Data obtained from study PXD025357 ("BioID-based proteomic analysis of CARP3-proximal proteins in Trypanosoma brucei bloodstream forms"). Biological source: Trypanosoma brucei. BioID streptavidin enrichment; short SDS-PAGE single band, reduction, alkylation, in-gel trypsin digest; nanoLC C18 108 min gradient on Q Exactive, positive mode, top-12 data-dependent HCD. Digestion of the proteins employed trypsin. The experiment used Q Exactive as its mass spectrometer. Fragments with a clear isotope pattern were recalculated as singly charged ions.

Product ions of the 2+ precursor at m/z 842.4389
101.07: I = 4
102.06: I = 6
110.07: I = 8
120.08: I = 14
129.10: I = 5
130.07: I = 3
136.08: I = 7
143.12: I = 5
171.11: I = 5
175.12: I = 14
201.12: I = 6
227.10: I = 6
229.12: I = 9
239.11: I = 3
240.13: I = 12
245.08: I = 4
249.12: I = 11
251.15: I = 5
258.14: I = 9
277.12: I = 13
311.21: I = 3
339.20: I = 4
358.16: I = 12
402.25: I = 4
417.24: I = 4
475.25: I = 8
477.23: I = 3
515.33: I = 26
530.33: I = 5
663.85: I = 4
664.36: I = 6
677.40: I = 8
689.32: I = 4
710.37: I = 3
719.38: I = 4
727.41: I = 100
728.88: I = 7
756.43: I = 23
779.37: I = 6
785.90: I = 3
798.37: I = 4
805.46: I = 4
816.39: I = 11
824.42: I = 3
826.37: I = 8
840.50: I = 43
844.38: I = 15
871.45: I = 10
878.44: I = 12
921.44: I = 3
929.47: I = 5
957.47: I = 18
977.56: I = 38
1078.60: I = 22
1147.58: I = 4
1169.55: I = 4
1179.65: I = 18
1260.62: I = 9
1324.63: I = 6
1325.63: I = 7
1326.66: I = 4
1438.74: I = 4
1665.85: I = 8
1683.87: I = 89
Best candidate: LDEFTTHLPDIVQR, high
PTMs: none
Elemental formula: C75H118N20O24
Calculated mass: 1682.8628 Da
Intensity explained: 71%
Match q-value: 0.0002
Measured neutral mass: 1682.863 Da
Order not fixed by the main ion series: P9-D10, V12-Q13
Fragment matches:
y(1): 175.12
y(3): 402.25
y(4): 515.33
y(6): 727.41
y(7): 840.50
y(8): 977.56
y(9): 1078.60
y(10): 1179.65
y(13)²⁺: 785.90
b(2): 229.12
b(3): 358.16
b(7): 844.38
b(8): 957.47
b(10): 1169.55
y(12)-NH3: 1438.74
y(12)-H2O²⁺: 719.38
b(6)-H2O: 689.32
b(7)-H2O: 826.37
a(2): 201.12
a(7): 816.39
a(8): 929.47
precursor: 1683.87
internal TH: 239.11
internal DE: 245.08
internal FT: 249.12
internal HL: 251.15
internal EF: 277.12
immonium Q: 101.07
immonium E: 102.06
immonium H: 110.07
immonium F: 120.08